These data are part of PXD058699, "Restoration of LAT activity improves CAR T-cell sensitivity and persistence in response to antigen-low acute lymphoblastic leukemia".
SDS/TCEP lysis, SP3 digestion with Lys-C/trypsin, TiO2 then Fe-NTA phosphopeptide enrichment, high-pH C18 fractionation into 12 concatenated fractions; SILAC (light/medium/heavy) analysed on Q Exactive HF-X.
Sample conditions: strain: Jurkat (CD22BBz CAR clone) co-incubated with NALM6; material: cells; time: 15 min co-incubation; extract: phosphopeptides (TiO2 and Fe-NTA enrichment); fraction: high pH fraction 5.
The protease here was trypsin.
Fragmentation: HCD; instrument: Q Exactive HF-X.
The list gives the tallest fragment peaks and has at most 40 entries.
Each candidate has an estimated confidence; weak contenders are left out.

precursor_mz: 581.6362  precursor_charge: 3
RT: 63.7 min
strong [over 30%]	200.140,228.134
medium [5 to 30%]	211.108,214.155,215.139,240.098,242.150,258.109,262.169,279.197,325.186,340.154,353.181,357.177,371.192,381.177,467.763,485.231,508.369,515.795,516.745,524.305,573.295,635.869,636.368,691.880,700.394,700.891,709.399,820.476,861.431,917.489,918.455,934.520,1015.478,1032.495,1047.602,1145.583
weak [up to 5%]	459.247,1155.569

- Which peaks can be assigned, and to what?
  y(2) = 279.197, y(4) = 508.369, y(7) = 861.431, y(8) = 918.455, y(9) = 1032.495, y(9)++ = 516.745, y(10) = 1145.583, y(10)++ = 573.295, b(2) = 228.134, b(3) = 357.177, b(4) = 485.231, y(2)-NH3 = 262.169, y(8)-H3PO4 = 820.476, y(9)-H3PO4 = 934.520, y(9)-NH3 = 1015.478, y(9)-H3PO4++ = 467.763, y(10)-H3PO4 = 1047.602, y(10)-H3PO4++ = 524.305, y(13)-H3PO4++ = 709.399, b(2)-NH3 = 211.108, b(3)-NH3 = 340.154, a(2) = 200.140, internal-QI-CO = 214.155, internal-EQ-H2O = 240.098, internal-QI = 242.150, internal-EQ = 258.109, internal-LEQ-H2O = 353.181, internal-LEQ = 371.192

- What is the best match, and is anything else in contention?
  NLEQILNGGES[Phospho]PK[Label:2H(4)]QK[Label:2H(4)], 99%

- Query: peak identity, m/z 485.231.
  m/z: 485.231 | Ion: b(4) | Description: the first 4 residues (NLEQ), charge 1+

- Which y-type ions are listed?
  y2, y4, y7, y8, y9 and y10.

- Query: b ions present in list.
  b2, b3 and b4.

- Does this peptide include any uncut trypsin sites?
  None.